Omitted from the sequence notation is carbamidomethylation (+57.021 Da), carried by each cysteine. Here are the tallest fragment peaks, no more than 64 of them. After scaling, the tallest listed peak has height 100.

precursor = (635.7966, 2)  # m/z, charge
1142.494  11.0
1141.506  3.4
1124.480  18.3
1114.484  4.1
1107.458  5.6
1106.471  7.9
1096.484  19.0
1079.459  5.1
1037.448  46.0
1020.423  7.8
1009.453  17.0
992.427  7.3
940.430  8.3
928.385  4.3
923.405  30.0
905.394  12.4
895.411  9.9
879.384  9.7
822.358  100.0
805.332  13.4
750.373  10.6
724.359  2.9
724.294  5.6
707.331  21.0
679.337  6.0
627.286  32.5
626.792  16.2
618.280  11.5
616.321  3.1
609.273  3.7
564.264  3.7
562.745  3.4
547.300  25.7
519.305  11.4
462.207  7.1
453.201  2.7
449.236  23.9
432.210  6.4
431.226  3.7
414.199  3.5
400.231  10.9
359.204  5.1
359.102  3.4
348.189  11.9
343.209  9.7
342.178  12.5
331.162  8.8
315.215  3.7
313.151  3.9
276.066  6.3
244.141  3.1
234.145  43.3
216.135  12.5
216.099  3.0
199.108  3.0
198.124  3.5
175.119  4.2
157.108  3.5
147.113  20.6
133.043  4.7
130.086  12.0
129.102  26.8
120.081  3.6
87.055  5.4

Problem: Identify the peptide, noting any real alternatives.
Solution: [Acetyl]-N[Deamidated]YSLSDVNTSK (90%)

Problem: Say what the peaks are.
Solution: [(87.055, "immonium N"), (129.102, "y1-H2O"), (130.086, "y1-NH3"), (147.113, "y1"), (216.099, "NT internal"), (216.135, "y2-H2O"), (234.145, "y2"), (431.226, "y4-H2O"), (449.236, "y4"), (626.792, "precursor-H2O²⁺"), (627.286, "precursor-NH3²⁺"), (750.373, "y7"), (805.332, "b7-NH3"), (822.358, "b7"), (1009.453, "a9"), (1020.423, "b9-NH3"), (1037.448, "b9"), (1096.484, "a10"), (1106.471, "b10-H2O"), (1107.458, "b10-NH3"), (1124.480, "b10")]

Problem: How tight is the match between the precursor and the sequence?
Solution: The theoretical value, m/z 635.7935, yields a relative error of +4.9 ppm.